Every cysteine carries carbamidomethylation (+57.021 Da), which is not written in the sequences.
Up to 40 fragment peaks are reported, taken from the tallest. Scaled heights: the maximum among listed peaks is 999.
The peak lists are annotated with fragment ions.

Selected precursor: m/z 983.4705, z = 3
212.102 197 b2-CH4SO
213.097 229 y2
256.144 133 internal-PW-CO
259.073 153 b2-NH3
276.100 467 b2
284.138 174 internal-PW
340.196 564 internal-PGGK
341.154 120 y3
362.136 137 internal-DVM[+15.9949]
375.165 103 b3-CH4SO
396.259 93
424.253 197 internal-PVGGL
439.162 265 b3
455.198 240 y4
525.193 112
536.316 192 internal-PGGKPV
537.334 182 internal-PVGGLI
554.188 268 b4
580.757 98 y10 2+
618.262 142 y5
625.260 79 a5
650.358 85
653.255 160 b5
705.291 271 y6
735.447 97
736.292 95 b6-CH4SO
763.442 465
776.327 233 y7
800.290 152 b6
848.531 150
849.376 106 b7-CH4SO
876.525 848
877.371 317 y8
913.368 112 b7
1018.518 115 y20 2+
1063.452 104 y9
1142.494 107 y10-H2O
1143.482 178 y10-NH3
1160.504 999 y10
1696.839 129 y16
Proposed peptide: M[+15.9949]QYDVM[+15.9949]IPGGKPVGGLIPWTASYNQGH - high, 99%
PTMs: oxidation on M1 and oxidation on M6
Molecular formula: C132H198N34O39S2
Calculated monoisotopic mass: 2947.3997 Da
Mass error: -3.4 ppm
Explained intensity: 79%
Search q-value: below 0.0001
Protein's organism: Nitrospira moscoviensis

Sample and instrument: Biological source: Nitrospira moscoviensis. Sample details: run type: fraction series; strain: M-1; genome: NZ_CP011801.1; material: cells; medium: NOB mineral salts medium with nitrite; setting: membrane bioreactor, steady state; extract: soluble protein fraction, high pH reversed-phase fractionated; fraction: high pH fraction 6. Proteolysis was carried out with trypsin. Run on Q Exactive.